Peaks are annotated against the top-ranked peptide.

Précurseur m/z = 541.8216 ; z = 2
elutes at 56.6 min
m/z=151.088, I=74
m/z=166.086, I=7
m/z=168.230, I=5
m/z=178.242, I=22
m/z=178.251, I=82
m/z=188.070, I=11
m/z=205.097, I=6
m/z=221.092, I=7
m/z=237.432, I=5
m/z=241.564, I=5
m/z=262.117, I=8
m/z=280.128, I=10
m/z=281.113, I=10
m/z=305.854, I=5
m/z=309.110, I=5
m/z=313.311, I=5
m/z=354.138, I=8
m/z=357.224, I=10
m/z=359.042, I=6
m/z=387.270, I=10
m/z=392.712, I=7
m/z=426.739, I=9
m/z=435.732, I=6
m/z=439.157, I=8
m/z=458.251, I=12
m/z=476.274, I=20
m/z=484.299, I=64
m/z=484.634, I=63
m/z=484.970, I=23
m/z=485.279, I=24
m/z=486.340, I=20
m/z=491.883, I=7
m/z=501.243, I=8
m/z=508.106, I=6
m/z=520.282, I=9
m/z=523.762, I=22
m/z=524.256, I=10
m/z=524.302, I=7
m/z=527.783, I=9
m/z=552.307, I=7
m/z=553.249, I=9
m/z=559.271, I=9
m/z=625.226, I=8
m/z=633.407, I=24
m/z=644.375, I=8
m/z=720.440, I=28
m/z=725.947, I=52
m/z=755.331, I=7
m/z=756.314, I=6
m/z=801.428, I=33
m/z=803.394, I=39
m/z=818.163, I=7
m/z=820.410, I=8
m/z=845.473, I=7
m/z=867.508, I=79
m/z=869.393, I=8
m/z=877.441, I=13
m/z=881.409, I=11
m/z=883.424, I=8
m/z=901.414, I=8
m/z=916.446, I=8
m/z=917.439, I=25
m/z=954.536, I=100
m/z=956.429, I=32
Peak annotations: y3 (387.270); y4 (486.340); y5 (633.407); y6 (720.440); y7 (867.508); y8 (954.536); b7(2+) (426.739); b8(2+) (476.274)
Top candidate: KSFSFVRVI - high
Molecular formula: C52H83N13O12
Backbone bonds with an ion: 8 of 8
Protein match: Dolichyl pyrophosphate Glc1Man9GlcNAc2 alpha-1,3-glucosyltransferase (ALG8, Q9BVK2)
Protein positions: 231-239
Species: Homo sapiens
Residues whose order the peaks leave open: none

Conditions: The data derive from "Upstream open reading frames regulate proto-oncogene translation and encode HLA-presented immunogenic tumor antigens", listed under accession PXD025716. Biological source: Homo sapiens. The sample: material: CD34-enriched hematopoietic progenitor cells from mobilized blood; clinical group: benign (no hematological malignancy); extract: HLA class I peptides (W6/32 immunoaffinity); method: nano-LC-MS/MS, Orbitrap Fusion Lumos, CID, positive. The peptides were not produced by a protease digestion step. Ions fragmented via CID.